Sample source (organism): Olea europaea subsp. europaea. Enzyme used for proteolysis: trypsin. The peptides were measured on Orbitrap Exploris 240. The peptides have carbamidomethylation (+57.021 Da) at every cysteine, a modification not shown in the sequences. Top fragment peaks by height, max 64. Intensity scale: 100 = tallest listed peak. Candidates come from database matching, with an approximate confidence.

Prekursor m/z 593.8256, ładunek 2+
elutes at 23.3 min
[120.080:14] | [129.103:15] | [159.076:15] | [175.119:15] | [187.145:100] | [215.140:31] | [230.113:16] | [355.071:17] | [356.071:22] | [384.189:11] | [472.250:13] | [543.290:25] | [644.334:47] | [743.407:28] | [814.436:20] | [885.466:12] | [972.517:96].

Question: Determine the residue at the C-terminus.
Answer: Arginine, i.e. R.

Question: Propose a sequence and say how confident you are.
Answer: TISAAVTAAPER (near certain)

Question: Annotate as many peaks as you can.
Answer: 159.08 internal-SA, 175.12 y1, 187.15 a2, 215.14 b2, 230.11 internal-SAA, 384.19 y3-NH3, 472.25 y4, 543.29 y5, 644.33 y6, 743.41 y7, 814.44 y8, 885.47 y9, 972.52 y10

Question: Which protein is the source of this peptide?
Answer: Pectinesterase (OLEA9_A027176, A0A8S0Q327), residues 277 to 288.

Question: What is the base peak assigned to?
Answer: m/z 187.145 is a2: the first 2 residues (TI), charge 1+, minus CO.

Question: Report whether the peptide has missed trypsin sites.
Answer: None present.